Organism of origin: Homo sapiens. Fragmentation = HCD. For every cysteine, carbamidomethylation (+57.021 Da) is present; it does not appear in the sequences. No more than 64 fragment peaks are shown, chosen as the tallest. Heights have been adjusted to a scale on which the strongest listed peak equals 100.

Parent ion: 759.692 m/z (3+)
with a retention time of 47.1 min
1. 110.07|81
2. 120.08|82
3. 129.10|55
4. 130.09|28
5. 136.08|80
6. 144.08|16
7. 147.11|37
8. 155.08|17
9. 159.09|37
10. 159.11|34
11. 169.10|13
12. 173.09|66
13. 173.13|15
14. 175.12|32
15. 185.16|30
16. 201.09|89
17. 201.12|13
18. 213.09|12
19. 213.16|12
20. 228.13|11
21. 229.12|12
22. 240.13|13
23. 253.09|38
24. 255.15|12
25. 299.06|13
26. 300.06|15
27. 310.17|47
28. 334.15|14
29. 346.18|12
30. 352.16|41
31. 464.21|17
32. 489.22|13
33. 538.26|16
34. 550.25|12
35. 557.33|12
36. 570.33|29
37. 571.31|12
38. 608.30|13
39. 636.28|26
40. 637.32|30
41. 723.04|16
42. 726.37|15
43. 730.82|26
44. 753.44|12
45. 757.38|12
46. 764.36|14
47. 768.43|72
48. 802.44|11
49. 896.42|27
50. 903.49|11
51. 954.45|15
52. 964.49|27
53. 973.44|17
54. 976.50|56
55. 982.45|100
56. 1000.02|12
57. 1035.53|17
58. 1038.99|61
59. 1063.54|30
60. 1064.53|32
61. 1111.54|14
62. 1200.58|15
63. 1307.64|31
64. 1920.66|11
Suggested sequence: AELGDYDLAEHSPELVSEFR (99%)
Modifications: none; Molecular formula: C100H149N25O36; Theoretical neutral mass: 2276.0597 Da; Intensity explained: 49%; Cleavages seen: 10 of 19; Protein: Band 4.1-like protein 5 (EPB41L5, Q9HCM4); Location: 169-188; Organism: Homo sapiens; Measured neutral mass: 2276.054 Da; Order not shown by the fragments: A1-E2, G4-D5, Y6-D7, L8-E10, P13-L15, S17-F19
Peaks accounted for: 982.45 y(17)²⁺, 201.09 b(2), 120.08 immonium F, 110.07 immonium H, 136.08 immonium Y, 173.09 a(2), 1038.99 y(18)²⁺, 976.50 y(8), 175.12 y(1), 1064.53 y(9) M+1, 185.16 internal LV-CO, 1063.54 y(9), 637.32 y(5), 896.42 y(15)²⁺, 973.44 y(17)-H2O²⁺, 538.26 y(4), 1200.58 y(10), 201.12 internal DL-CO, 229.12 internal DL, 213.16 internal LV, 757.38 y(13)²⁺